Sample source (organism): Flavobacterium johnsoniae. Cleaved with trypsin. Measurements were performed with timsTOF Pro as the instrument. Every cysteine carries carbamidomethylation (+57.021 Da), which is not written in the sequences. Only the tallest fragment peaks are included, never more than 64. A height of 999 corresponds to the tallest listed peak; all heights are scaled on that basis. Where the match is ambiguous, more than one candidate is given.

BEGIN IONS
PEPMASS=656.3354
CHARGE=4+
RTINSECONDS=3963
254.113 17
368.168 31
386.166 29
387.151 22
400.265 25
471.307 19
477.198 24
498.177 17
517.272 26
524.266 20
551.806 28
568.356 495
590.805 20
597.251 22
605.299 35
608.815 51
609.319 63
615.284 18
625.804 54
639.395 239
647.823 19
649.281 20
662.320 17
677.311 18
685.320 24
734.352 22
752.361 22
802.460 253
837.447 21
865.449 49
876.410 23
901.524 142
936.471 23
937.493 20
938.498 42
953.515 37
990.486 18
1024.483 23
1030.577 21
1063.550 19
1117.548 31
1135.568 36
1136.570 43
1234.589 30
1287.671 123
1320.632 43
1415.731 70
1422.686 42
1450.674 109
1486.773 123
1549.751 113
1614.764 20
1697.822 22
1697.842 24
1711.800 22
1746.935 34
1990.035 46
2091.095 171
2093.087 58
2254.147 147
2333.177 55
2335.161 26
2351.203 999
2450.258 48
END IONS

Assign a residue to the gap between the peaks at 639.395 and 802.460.
The spacing of 163.065 matches tyrosine (Y), whose residue mass is 163.063.

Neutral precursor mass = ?
2621.312 Da; that is (m/z − 1.00728) times 4.

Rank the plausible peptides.
GDVPYTDKFLAQADAEVYAPAKPR (0.99)

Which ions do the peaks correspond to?
  254.113 b3-H2O
  386.166 int(AQAD)
  387.151 int(ADAE)
  400.265 y3
  471.307 y4
  477.198 int(PYTD)
  568.356 y5
  608.815 y11^2
  609.319 y11^2 13C
  615.284 b6-H2O
  639.395 y6
  752.361 b14-H2O^2
  802.460 y7
  865.449 y16-NH3^2
  876.410 b8
  901.524 y8
  1030.577 y9
  1136.570 b10
  1287.671 y12
  1415.731 y13
  1486.773 y14
  1746.935 y16
  1990.035 y18
  2091.095 y19
  2254.147 y20
  2333.177 b22-H2O
  2351.203 y21
  2450.258 y22

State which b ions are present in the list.
b8 and b10.

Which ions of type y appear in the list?
y3, y4, y5, y6, y7, y8, y9, y11, y12, y13, y14, y16, y18, y19, y20, y21 and y22.

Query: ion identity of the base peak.
m/z 2351.203 is due to y21, that is, the last 21 residues (PYTDKFLAQADAEVYAPAKPR), charge 1+.

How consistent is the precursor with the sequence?
The m/z calculates to 656.3354, so the error is 0.0 ppm.